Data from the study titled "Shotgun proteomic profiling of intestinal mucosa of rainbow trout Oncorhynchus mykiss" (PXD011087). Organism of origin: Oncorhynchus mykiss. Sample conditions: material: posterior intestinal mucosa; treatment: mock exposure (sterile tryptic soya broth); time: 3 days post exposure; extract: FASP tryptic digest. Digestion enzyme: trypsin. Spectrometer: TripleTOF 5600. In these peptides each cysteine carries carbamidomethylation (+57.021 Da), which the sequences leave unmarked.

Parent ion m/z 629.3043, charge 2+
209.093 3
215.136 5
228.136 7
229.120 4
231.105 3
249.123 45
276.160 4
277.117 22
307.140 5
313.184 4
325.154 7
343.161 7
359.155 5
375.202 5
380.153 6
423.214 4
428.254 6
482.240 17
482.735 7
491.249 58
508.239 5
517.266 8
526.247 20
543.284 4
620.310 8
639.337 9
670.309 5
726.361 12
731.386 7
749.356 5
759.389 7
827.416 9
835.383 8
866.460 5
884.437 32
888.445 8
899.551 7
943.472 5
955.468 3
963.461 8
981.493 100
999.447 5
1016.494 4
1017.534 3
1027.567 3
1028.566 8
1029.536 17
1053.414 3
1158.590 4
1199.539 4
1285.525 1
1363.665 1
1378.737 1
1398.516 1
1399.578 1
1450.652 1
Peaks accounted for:
m/z 249.123: a2
m/z 276.160: y2
m/z 277.117: b2
m/z 343.161: PGTS internal
m/z 482.240: y9-H2O(2+)
m/z 482.735: y9-NH3(2+)
m/z 491.249: y9(2+)
m/z 508.239: y4-H2O
m/z 526.247: y4
m/z 620.310: prec-H2O(2+)
m/z 639.337: y5
m/z 726.361: y6
m/z 827.416: y7
m/z 884.437: y8
m/z 981.493: y9
Suggested sequence: FEPGTSISYEK
Posterior probability: 0.99
PTMs: none | Molecular formula: C57H84N12O20 | Calculated monoisotopic mass: 1256.5925 Da | Error: +1.2 ppm | Backbone bonds with an ion: 7 of 10 | Measured neutral mass: 1256.594 Da